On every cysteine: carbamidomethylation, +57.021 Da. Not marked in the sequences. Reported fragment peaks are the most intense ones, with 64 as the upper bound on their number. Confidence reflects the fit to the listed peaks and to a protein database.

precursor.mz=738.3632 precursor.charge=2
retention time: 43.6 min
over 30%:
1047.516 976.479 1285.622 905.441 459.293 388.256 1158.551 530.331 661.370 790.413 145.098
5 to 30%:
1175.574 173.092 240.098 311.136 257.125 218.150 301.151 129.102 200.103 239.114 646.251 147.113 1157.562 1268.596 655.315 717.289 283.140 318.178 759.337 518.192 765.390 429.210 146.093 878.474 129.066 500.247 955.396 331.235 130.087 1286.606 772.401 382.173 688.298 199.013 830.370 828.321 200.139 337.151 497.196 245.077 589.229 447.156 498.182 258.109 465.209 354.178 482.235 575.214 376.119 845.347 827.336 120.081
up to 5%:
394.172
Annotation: 147.11 [y1+ +K], 218.15 [y2+ +A], 331.24 [y3+ +L], 388.26 [y4+ +G], 459.29 [y5+ +A], 530.33 [y6+ +A], 661.37 [y7+ +M], 790.41 [y8+ +E], 905.44 [y9+ +D], 976.48 [y10+ +A], 1047.52 [y11+ +A], 1175.57 [y12+ +Q], 173.09 [b2+ +TA], 301.15 [b3+ +Q], 429.21 [b4+ +Q], 500.25 [b5+ +A], 129.10 [y1-H2O+], 130.09 [y1-NH3+], 200.14 [y2-H2O+], 772.40 [y8-H2O+], 1157.56 [y12-H2O+], 1158.55 [y12-NH3+], 1285.62 [y13-H2O+], 1286.61 [y13-NH3+], 283.14 [b3-H2O+], 482.24 [b5-H2O+], 145.10 [a2+], 129.07 [internal AG], 200.10 [internal AQ], 245.08 [internal DE], 257.13 [internal QQ], 258.11 [internal AAD], 376.12 [internal DEM], 447.16 [internal ADEM]
Top candidate: TAQQAADEMAAGLAK
Assignment confidence: confident, 99%
Elemental formula: C60H102N18O23S
Calculated monoisotopic mass: 1474.7086 Da
Error: +2.2 ppm
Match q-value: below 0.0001
From protein: Probable sugar-binding periplasmic protein (FUT82_15225, A0A0B7GUY2)
Observed mass: 1474.712 Da
Order taken from the database: T1-A2

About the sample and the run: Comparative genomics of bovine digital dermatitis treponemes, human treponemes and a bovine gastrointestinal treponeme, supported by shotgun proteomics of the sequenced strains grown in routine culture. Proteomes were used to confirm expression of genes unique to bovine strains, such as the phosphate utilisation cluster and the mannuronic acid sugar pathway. The sample: organism: Treponema phagedenis; material: cell pellet. The protein sample was treated with trypsin for digestion. MS/MS acquired on Q Exactive.